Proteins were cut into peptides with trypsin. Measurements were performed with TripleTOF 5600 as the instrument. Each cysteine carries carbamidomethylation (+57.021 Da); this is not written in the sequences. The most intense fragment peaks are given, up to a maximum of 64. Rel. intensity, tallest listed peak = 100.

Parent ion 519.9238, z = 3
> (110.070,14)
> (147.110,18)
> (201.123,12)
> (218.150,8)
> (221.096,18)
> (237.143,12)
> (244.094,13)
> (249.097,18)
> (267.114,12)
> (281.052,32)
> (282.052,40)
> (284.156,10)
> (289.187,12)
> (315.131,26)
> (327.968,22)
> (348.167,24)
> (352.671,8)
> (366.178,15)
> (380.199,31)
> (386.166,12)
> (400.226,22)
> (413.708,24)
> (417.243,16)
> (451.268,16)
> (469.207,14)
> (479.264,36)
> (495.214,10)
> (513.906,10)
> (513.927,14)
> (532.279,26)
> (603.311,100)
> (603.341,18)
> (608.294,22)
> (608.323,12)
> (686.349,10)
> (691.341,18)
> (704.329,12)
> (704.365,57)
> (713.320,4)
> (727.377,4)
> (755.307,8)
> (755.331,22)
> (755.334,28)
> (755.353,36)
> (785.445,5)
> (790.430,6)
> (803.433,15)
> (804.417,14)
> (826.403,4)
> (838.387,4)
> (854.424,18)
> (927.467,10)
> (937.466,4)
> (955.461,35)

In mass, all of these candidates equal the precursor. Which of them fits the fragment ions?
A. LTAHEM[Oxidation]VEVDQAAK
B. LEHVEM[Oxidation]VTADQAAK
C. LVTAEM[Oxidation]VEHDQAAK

B = LEHVEM[Oxidation]VTADQAAK. Compare the matched b and y ions: 5 for A, 14 for B and 5 for C.

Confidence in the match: confident
Peak labels:
603.311 y6
704.365 y7
479.264 b4
955.461 b8
380.199 b3
755.334 b6
532.279 y5
315.131 internal ADQ
348.167 internal EHV-18
400.226 y4-17
608.294 b5
854.424 b7
147.110 y1
691.341 b6-64
417.243 y4
451.268 a4
803.433 y8
366.178 internal EHV
110.070 immonium H
513.927 precursor-18^3
244.094 internal DQ
201.123 y2-17
289.187 y3
386.166 internal ADQA
686.349 y7-18
927.467 a8
218.150 y2